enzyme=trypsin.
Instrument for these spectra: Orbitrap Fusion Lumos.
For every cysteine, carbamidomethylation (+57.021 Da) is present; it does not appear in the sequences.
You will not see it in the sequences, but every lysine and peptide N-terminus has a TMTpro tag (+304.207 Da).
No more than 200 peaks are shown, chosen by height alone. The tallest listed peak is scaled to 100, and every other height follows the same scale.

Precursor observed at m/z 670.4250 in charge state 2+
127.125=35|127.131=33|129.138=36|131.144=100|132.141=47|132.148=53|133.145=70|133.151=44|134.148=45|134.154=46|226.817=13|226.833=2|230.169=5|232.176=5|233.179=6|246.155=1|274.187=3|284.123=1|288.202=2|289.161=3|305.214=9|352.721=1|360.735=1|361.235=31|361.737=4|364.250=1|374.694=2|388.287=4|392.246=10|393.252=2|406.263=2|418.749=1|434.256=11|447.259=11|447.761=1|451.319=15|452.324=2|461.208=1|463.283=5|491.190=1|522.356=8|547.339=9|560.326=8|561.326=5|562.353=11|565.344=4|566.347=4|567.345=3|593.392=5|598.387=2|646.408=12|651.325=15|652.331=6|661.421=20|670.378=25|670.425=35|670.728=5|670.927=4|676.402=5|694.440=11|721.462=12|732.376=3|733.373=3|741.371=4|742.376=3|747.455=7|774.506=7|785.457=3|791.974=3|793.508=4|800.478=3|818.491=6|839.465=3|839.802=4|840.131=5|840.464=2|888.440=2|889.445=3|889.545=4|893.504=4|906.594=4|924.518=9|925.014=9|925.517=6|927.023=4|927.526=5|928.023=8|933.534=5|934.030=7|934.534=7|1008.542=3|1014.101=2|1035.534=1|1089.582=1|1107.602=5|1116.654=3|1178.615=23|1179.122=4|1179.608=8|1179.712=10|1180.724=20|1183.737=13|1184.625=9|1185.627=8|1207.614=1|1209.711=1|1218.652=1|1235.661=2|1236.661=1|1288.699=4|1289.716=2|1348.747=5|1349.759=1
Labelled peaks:
y1 +K 451.319
y2 +A 522.356
y3 +A 593.392
y4 +T 694.440
y5 +V 793.508
y6 +L 906.594
b1 +E 434.256
b2 +L 547.339
b3 +V 646.408
b4 +T 747.455
b5 +A 818.491
b5-H2O 800.478
a1 406.263
parent-H2O^2 661.421
parent^2 670.425
intact tag 305.214
reporter 127.125
reporter 127.131
reporter 129.138
reporter 131.144
reporter 132.141
reporter 132.148
reporter 133.145
reporter 133.151
reporter 134.148
reporter 134.154
y1 M+1 452.324
parent^2 M+1 670.927
Sequence: ELVTAAK
Conf.: 0.99
Next best: -
Modifications: only the fixed ones
Calculated monoisotopic mass: 1338.8368 Da
Matched intensity: 59%
Bonds covered: 6 of 6
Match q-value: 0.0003
Order taken from the database: none